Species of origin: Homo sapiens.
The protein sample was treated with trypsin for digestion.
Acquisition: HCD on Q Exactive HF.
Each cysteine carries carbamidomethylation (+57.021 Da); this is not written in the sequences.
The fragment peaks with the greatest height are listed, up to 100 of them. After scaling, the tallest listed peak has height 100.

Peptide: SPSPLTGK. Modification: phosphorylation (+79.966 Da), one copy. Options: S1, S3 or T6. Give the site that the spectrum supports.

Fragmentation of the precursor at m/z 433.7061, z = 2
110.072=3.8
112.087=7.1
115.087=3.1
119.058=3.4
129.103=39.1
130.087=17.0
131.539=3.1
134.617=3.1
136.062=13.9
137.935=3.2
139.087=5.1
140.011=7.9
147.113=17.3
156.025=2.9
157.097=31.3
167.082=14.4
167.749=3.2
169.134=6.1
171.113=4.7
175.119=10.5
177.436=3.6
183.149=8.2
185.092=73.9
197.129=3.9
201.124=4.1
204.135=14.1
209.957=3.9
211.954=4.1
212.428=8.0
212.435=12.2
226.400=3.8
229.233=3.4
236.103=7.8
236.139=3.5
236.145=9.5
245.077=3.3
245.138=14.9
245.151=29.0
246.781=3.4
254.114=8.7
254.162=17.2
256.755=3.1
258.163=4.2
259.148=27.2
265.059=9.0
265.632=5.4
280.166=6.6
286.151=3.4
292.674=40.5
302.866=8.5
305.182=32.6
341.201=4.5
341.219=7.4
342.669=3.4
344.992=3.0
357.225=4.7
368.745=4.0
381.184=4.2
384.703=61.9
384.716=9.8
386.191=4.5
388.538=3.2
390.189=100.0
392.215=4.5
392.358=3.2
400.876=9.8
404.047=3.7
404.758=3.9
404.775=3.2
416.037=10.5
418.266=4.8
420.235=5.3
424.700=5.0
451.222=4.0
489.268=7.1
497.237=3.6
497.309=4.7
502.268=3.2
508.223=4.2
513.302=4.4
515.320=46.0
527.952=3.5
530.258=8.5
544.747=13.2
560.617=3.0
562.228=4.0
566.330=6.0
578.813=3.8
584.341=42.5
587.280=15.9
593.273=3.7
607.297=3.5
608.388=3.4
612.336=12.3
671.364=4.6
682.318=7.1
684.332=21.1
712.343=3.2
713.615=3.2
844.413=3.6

S3 is the modified position, so the peptide reads SPS[Phospho]PLTGK. When tested against b2 at 185.092, y7++ at 390.189 and y6 at 682.318, the placement at S3 holds and the placement at S1 does not. It is S3, and not T6, that fits y3 at 305.182, y4 at 418.266 and y5 at 515.320.

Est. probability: 99%
Annotated peaks:
129.103  y1-H2O
130.087  y1-NH3
147.113  y1
157.097  a2
167.082  b2-H2O
185.092  b2
201.124  y4-NH3++
204.135  y2
254.114  b3-H3PO4
258.163  y5++
265.059  int. PS[Phospho]
292.674  y6-H3PO4++
305.182  y3
341.201  y7-H3PO4++
381.184  y7-H2O++
384.716  p-H3PO4++
390.189  y7++
418.266  y4
424.700  p-H2O++
497.309  y5-H2O
515.320  y5
562.228  b5
584.341  y6-H3PO4
682.318  y6